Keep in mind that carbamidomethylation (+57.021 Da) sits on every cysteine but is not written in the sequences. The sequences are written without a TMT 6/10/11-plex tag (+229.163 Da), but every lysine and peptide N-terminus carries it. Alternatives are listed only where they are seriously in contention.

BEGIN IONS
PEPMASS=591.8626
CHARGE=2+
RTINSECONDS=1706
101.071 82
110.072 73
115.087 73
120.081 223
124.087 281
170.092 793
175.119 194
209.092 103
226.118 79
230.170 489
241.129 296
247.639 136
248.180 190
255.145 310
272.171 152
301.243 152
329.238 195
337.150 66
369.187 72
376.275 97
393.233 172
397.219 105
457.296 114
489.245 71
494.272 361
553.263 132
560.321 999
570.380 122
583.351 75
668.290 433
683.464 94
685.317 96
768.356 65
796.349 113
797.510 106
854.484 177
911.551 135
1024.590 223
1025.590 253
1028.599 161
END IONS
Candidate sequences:
#1 VQLLNNPR, probability 0.99
Molecular formula: C49[13C]4H92N15[15N]O14
Calculated mass: 1181.7083 Da
Cleavages seen: 7 of 7
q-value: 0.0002
Neutral mass: 1181.711 Da
Fragment annotation:
y1 +R: 175.119
y2 +P: 272.171
y7: 854.484
b1 +V: 329.238
b2 +Q: 457.296
b3 +L: 570.380
b4 +L: 683.464
b5 +N: 797.510
b6 +N: 911.551
y2-NH3: 255.145
y3-NH3: 369.187
a1: 301.243
precursor-NH3^2+: 583.351
Imm-Q: 101.071
cleaved tag: 230.170

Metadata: The sample originates from Oceanidesulfovibrio marinus. Recorded for this sample: run type: fraction series; strain: CS1; material: cells. The digestion used trypsin. The measurements used Q Exactive Plus as the mass spectrometer and HCD for fragmentation.